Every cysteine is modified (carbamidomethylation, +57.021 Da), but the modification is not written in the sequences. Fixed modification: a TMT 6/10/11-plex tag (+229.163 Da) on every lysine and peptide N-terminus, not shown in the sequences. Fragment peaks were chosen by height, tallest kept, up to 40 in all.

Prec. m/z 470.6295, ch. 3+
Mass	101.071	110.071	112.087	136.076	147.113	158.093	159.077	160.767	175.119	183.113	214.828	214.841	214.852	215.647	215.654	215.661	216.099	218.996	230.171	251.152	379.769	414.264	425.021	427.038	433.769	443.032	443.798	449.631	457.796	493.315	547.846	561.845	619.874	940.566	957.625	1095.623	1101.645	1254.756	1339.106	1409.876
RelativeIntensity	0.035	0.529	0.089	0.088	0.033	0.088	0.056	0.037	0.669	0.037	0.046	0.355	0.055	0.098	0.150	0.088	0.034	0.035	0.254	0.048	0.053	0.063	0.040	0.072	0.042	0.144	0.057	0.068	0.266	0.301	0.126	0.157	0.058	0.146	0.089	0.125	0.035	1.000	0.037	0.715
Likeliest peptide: AKQQAHLR
Certainty: 95%
Elemental formula: C56[13C]8H110N18[15N]2O15; Calculated monoisotopic mass: 1408.8669 Da; Bond coverage: 4 of 7; From protein: Cdc42-interacting protein 4 (TRIP10, Q15642); Stretches of unproven order: A1-Q4
Fragment matches:
* 1409.876 = p+
* 175.119 = y(1)+
* 110.071 = Imm-H
* 493.315 = b(5)++
* 457.796 = b(4)++
* 230.171 = intact tag
* 561.845 = b(6)++
* 112.087 = Imm-R-NH3
* 158.093 = y(1)-NH3+
* 101.071 = Imm-Q

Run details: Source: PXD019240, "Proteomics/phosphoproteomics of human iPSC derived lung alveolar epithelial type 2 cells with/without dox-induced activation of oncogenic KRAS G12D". The sample originates from Homo sapiens. Experimental condition: strain: iPSC line with NKX2-1 GFP and SFTPC tdTomato reporters; material: iPSC-derived alveolar epithelial type 2 cells; genotype: doxycycline-inducible KRAS G12D in AAVS1; extract: whole proteome; tmt mix: doxycycline vs vehicle. The peptides result from digestion with trypsin. The experiment used Q Exactive HF-X as its mass spectrometer. The peak lists were processed by MaxQuant, which moves fragments of known charge to their 1+ m/z.